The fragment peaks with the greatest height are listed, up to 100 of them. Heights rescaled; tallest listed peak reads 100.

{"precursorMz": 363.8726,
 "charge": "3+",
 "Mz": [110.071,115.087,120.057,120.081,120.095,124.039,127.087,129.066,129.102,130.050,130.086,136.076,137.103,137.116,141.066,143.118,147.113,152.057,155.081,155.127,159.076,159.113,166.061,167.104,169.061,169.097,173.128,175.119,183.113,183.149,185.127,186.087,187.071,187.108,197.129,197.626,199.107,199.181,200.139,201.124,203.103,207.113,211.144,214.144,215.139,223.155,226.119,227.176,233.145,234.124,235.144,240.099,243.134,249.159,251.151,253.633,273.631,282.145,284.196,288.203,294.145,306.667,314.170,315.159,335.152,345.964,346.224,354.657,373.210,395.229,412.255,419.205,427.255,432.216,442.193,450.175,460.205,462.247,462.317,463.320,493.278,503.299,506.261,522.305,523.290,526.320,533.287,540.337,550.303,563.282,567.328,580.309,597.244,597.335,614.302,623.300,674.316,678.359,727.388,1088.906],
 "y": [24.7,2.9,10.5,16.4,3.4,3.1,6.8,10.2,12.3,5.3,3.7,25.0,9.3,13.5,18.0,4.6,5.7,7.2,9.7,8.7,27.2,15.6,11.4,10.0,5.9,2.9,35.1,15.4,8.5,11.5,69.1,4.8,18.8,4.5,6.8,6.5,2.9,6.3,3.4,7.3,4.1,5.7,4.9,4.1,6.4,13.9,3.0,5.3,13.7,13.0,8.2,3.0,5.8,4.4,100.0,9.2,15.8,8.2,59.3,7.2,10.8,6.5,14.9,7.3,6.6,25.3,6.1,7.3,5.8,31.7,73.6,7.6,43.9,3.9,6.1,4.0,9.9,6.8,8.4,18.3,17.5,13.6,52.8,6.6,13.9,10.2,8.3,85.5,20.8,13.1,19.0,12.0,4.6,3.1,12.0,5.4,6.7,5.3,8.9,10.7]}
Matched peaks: {"y1 +R[+10.0083]": 185.127, "y2 +V": 284.196, "y3 +Q": 412.255, "y5 +GQ": 597.335, "b2 +LH": 251.151, "b4 +LE": 493.278, "b5 +G": 550.303, "b6 +Q": 678.359, "y3-NH3": 395.229, "y4-H2O": 522.305, "y4-NH3": 523.290, "y5-NH3": 580.309, "b3-H2O": 346.224, "a2": 223.155, "imm. H": 110.071}
Candidate: LHLEGQQVR[+10.0083] (very high, 99%)
Modifications: a heavy SILAC label on R9
Precursor mass error: -0.6 ppm
Intensity explained: 33%
Organism: Homo sapiens
Neutral mass: 1088.596 Da

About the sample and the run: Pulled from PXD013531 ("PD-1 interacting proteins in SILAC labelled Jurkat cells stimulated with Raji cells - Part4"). The analysed material came from Homo sapiens. Digest: trypsin. Acquisition was done on Orbitrap Fusion Lumos. Where isotope peaks gave a fragment's charge, it was converted to its singly charged m/z.